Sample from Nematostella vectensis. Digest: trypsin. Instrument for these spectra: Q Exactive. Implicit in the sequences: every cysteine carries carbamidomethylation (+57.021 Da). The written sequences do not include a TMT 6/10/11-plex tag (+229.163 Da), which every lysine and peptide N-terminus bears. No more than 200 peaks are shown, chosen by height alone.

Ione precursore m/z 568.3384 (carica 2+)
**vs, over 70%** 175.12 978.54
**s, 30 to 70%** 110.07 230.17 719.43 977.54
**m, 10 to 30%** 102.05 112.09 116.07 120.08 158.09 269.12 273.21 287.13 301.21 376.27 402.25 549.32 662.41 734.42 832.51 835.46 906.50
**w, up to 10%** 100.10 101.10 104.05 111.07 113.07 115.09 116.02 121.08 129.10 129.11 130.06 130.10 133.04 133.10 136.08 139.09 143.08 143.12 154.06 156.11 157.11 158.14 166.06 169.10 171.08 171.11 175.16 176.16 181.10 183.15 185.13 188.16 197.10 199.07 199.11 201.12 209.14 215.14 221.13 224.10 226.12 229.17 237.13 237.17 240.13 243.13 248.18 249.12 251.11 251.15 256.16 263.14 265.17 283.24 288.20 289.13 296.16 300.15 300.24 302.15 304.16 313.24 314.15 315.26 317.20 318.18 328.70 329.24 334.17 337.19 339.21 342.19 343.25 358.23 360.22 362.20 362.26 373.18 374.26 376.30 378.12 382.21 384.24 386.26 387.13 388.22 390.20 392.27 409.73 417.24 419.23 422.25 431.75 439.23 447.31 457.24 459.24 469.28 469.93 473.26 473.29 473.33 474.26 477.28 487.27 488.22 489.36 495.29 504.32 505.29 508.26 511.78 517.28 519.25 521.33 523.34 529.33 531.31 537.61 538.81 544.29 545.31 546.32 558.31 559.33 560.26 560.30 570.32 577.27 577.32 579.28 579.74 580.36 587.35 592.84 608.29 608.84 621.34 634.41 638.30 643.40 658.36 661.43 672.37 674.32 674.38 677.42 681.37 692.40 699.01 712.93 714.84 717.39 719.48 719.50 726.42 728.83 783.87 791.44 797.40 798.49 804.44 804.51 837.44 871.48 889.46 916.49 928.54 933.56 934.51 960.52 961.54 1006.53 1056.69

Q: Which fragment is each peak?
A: 175.12 = y1, 304.16 = y2, 417.24 = y3, 474.26 = y4, 587.35 = y5, 734.42 = y6, 835.46 = y7, 301.21 = b1, 402.25 = b2, 549.32 = b3, 662.41 = b4, 719.43 = b5, 832.51 = b6, 961.54 = b7, 157.11 = y1-H2O, 158.09 = y1-NH3, 287.13 = y2-NH3, 457.24 = y4-NH3, 570.32 = y5-NH3, 717.39 = y6-NH3, 384.24 = b2-H2O, 531.31 = b3-H2O, 273.21 = a1, 374.26 = a2, 521.33 = a3, 634.41 = a4, 804.51 = a6, 559.33 = p-H2O²⁺, 143.12 = internal LG-CO, 171.11 = internal LG, 215.14 = internal LE-CO, 221.13 = internal TF-CO, 243.13 = internal LE, 249.12 = internal TF, 300.15 = internal GLE, 318.18 = internal FLG, 362.20 = internal TFL, 419.23 = internal TFLG, 102.05 = imm(E), 112.09 = imm(R-NH3), 120.08 = imm(F), 129.11 = imm(R), 230.17 = whole tag, 121.08 = imm(F) M+1

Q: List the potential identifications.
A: ATFLGLER (99%)

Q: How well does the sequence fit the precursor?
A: The expected m/z is 568.3373, making the error +2.0 ppm.